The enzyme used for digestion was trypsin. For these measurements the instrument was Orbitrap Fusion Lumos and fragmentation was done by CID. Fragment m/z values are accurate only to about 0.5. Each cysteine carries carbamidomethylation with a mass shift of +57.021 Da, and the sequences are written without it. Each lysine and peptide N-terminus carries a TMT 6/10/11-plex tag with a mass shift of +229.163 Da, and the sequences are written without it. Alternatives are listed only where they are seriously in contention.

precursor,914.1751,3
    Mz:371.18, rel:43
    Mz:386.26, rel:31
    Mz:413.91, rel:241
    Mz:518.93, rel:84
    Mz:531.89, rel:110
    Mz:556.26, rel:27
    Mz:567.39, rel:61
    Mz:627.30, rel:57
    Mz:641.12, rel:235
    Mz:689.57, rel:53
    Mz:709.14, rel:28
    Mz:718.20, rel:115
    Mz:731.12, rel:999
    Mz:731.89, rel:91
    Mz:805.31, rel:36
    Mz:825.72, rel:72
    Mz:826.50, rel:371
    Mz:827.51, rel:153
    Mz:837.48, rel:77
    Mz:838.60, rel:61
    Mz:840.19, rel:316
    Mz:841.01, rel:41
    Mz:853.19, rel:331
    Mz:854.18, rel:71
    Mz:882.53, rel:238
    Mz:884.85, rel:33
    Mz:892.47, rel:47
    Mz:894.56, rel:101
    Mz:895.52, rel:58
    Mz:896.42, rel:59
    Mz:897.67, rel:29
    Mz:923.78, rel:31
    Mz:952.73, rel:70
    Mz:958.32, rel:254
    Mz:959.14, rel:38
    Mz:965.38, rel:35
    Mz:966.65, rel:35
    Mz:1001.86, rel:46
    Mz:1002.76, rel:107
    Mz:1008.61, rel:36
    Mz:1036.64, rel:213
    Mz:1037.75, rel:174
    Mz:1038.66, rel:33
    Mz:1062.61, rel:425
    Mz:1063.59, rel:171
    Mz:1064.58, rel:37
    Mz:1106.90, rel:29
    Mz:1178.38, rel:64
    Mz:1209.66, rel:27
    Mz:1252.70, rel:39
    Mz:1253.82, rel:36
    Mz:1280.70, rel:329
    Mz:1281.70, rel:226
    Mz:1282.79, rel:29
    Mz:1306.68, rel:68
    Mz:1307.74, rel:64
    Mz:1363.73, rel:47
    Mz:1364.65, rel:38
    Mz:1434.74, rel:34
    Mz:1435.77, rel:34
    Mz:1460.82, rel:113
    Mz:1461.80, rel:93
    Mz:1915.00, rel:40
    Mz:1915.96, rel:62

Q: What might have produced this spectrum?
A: RPEVDPLPFPGPFPAGPLAVAGGPR (99%)

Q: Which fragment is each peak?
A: 556.26 -> y6+, 627.30 -> y7+, 837.48 -> y9+, 894.56 -> y10+, 1062.61 -> y12+, 531.89 -> y12++, 1209.66 -> y13+, 1306.68 -> y14+, 1363.73 -> y15+, 1460.82 -> y16+, 731.12 -> y16++, 853.19 -> y18++, 1915.00 -> y20+, 958.32 -> y20++, 826.50 -> b5+, 413.91 -> b5++, 1036.64 -> b7+, 518.93 -> b7++, 567.39 -> b8++, 1280.70 -> b9+, 641.12 -> b9++, 689.57 -> b10++, 1434.74 -> b11+, 718.20 -> b11++, 840.19 -> b13++, 952.73 -> b16++, 1008.61 -> a7+, 1252.70 -> a9+, 827.51 -> b5+ 13C, 1037.75 -> b7+ 13C, 1063.59 -> y12+ 13C, 1281.70 -> b9+ 13C, 1307.74 -> y14+ 13C, 1364.65 -> y15+ 13C, 1435.77 -> b11+ 13C, 1461.80 -> y16+ 13C

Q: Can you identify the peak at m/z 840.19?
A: The peak at m/z 840.19 is b13++: the first 13 residues (RPEVDPLPFPGPF), charge 2+.

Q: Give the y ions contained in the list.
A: y6, y7, y9, y10, y12, y13, y14, y15, y16, y18 and y20.

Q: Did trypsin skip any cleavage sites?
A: Count: 0.

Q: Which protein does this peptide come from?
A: Steroid hormone receptor ERR1 (ESRRA, P11474), residues 164 to 188.